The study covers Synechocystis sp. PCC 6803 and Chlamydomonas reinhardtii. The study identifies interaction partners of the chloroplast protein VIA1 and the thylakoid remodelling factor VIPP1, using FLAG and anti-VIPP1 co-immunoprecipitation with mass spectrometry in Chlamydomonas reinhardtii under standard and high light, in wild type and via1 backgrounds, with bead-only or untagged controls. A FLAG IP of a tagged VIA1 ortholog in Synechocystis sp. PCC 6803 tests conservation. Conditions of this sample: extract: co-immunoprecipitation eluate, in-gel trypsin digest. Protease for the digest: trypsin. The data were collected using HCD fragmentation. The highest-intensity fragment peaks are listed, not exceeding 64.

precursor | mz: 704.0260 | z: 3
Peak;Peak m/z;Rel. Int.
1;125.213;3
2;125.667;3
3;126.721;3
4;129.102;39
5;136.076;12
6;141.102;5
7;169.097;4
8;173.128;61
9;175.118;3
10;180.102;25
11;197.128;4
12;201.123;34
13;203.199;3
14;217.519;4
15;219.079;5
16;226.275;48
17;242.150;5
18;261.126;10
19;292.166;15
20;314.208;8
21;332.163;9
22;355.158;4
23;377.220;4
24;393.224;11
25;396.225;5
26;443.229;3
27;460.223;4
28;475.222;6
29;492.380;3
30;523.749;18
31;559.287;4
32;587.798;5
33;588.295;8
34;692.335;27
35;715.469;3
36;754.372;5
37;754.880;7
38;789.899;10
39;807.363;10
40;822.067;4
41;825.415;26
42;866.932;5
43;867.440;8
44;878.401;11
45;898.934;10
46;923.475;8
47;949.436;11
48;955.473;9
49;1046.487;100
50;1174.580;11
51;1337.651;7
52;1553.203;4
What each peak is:
175.118 y1
393.224 y3
692.335 y6
807.363 y7
878.401 y8
949.436 y9
475.222 y9^2
1046.487 y10
523.749 y10^2
1174.580 y11
587.798 y11^2
1337.651 y12
754.372 y14^2
789.899 y15^2
825.415 y16^2
898.934 y17^2
955.473 y18^2
201.123 b2
314.208 b3
866.932 y17-CH4SO^2
923.475 y18-CH4SO^2
443.229 b4-H2O
173.128 a2
141.102 internal PA-CO
169.097 internal PA
219.079 internal M[Oxidation]A
242.150 internal AGL
261.126 internal LM[Oxidation]
292.166 internal YK
332.163 internal LM[Oxidation]A
355.158 internal PAAD
136.076 imm(Y)
867.440 y17-CH4SO^2 M+1
Possible peptides:
#1 TVLM[Oxidation]AAGLYKPAADSPDFAR: very high, 99%
PTMs: oxidation on M4
Precursor error: -0.1 ppm
Share of listed intensity explained: 73%
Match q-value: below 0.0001
Source protein: Uncharacterized protein (CHLRE_12g494750v5, A8JDN4)
Location: 140-159
Order not shown by the fragments: T1-V2, G7-L8, S15-D17, F18-A19